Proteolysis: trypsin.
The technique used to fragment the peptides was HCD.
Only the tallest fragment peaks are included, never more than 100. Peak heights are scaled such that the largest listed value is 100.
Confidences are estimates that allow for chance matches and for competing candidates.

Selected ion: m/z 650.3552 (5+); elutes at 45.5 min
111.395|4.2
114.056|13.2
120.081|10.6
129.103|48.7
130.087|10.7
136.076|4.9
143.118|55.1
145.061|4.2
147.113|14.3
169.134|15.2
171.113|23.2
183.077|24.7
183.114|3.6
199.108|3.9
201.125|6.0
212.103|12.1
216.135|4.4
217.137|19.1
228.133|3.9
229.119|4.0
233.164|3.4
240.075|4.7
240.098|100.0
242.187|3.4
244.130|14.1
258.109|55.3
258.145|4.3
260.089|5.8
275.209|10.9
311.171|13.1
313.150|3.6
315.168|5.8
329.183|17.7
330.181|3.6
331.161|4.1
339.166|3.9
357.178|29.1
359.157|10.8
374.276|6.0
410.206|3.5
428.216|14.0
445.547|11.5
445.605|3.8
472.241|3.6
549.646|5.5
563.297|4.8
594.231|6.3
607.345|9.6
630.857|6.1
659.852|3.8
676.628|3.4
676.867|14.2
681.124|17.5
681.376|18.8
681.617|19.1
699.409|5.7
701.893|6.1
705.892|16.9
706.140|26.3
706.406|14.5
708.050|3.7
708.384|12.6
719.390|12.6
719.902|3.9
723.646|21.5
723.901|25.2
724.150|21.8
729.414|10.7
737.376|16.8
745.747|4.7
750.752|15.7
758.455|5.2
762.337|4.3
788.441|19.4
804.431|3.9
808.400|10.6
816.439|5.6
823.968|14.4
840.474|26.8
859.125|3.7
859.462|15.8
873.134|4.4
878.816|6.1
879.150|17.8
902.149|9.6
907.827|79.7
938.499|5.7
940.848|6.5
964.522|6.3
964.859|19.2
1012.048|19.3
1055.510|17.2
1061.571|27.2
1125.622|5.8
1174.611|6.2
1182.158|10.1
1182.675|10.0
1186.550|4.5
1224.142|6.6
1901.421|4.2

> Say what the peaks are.
y(1): 147.113
y(2): 275.209
y(3): 374.276
y(6): 729.414
y(13)^2: 758.455
y(14)^2: 823.968
y(14)^3: 549.646
y(16)^2: 938.499
y(17)^2: 1012.048
y(18)^2: 1061.571
y(18)^3: 708.050
y(19)^2: 1125.622
y(19)^3: 750.752
y(20)^2: 1182.158
y(20)^3: 788.441
y(22)^3: 840.474
y(23)^3: 878.816
y(24)^3: 907.827
y(25)^3: 940.848
y(26)^3: 964.522
b(1): 114.056
b(3): 258.109
b(4): 357.178
b(5): 428.216
y(1)-H2O: 129.103
y(1)-NH3: 130.087
b(2)-H2O: 183.077
b(3)-H2O: 240.098
b(4)-H2O: 339.166
b(5)-H2O: 410.206
a(4): 329.183
internal VA-CO: 143.118
internal SG: 145.061
internal VA: 171.113
internal TP: 199.108
internal EV-CO: 201.125
internal KS: 216.135
internal GVA: 228.133
internal EV: 229.119
internal IK: 242.187
internal SGV: 244.130
internal AVS: 258.145
internal SDG: 260.089
internal SGVA: 315.168
internal VSDG: 359.157
imm(F): 120.081
y(23)^3 isotope: 879.150
y(26)^3 isotope: 964.859

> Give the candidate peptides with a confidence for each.
[Acetyl]-ASGVAVSDGVIKVFNDMKVRKSSTPEEVKK (very strong, 99%)

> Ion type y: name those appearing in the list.
y1, y2, y3, y6, y13, y14, y16, y17, y18, y19, y20, y22, y23, y24, y25 and y26.